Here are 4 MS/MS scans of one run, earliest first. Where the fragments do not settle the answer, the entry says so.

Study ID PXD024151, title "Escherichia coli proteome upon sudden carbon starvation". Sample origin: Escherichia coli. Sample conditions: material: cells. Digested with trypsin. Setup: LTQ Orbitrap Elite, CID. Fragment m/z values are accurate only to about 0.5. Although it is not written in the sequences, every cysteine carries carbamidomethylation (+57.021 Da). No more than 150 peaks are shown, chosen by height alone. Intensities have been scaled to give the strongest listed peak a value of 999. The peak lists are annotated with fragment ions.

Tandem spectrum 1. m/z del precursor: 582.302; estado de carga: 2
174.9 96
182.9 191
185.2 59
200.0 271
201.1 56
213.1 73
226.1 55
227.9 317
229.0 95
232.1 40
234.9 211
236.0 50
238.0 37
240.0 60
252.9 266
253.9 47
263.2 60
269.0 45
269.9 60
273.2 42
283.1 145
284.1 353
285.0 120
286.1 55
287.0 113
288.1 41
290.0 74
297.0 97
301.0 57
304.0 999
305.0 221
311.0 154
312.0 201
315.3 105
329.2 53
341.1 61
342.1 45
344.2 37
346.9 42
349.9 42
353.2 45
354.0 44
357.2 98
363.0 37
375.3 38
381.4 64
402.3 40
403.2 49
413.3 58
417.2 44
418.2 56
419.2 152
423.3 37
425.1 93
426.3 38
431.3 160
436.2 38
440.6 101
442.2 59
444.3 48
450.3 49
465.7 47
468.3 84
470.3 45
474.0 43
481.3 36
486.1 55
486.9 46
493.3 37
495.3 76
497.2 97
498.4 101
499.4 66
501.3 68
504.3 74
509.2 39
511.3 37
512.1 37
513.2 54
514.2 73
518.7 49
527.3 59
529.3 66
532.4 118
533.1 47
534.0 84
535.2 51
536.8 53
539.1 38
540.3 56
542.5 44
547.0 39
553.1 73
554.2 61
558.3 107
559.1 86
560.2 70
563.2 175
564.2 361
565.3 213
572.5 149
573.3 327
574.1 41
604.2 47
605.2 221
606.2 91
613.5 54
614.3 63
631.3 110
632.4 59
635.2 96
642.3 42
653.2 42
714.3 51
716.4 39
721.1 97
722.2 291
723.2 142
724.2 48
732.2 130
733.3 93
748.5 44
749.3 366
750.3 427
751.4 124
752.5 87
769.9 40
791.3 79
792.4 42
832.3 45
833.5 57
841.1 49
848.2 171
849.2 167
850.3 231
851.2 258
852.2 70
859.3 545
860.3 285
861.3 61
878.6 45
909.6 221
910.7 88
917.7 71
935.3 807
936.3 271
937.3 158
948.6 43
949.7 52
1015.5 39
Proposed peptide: no peptide assigned
Neutral mass: 1162.589 Da

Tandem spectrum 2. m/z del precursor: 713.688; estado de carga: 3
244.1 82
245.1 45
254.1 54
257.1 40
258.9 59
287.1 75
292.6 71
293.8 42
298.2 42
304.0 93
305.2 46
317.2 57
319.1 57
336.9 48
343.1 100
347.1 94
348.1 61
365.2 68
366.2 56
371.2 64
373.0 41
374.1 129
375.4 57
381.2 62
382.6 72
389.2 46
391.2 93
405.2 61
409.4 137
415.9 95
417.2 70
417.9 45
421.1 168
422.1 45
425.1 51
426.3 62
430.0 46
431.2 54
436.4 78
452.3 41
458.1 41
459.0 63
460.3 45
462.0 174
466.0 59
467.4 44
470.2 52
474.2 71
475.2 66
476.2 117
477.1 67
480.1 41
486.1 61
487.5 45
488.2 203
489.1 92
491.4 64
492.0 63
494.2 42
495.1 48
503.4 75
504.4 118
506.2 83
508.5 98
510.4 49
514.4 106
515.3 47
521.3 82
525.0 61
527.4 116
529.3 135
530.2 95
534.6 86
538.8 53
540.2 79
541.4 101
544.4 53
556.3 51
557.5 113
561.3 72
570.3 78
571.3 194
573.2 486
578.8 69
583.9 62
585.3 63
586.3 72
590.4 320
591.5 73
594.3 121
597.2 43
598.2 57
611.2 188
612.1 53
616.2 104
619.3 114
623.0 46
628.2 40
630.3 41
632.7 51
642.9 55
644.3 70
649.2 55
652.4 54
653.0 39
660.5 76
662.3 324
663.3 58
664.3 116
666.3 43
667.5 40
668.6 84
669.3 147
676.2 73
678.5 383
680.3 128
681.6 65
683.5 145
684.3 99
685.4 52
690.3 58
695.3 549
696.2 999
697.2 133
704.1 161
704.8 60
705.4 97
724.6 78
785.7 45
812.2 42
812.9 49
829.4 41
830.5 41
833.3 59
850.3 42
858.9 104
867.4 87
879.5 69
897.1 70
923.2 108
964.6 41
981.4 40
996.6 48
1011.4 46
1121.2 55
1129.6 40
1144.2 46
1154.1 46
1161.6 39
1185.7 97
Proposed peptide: no peptide assigned
Neutral mass: 2138.042 Da

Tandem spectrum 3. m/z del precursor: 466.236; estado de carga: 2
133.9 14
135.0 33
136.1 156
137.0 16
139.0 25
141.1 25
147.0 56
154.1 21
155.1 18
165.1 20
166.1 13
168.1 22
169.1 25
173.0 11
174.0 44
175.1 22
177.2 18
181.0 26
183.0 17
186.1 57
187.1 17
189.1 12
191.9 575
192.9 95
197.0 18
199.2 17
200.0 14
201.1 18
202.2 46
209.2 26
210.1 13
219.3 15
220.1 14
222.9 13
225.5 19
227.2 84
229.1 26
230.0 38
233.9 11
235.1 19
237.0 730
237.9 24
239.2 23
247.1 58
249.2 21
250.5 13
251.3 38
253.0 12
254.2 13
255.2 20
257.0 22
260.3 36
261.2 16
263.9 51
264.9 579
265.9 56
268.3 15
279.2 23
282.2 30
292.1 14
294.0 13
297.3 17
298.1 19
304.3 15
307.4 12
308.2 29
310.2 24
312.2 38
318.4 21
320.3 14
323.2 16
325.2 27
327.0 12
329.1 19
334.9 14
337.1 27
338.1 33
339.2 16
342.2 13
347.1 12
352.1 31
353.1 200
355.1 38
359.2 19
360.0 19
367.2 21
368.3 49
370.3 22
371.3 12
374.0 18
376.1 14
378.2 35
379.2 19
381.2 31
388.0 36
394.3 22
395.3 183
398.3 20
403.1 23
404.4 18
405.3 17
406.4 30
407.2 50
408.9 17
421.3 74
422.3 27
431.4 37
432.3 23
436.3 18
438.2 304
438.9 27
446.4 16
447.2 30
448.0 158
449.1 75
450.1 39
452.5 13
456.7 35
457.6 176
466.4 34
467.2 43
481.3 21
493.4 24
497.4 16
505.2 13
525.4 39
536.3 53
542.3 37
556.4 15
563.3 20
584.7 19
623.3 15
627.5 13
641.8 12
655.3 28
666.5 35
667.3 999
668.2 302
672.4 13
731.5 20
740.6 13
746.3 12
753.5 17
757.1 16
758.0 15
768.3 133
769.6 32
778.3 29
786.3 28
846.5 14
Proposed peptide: unidentified
Neutral mass: 930.457 Da

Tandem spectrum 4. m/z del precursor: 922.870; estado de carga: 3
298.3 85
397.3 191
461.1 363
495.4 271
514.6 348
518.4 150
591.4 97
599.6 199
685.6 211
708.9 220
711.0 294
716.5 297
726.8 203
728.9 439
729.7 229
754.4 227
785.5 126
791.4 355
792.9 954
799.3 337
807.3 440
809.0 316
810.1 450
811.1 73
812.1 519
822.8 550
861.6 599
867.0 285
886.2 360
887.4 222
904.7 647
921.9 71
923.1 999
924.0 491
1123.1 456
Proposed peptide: no reliable match
Neutral mass: 2765.588 Da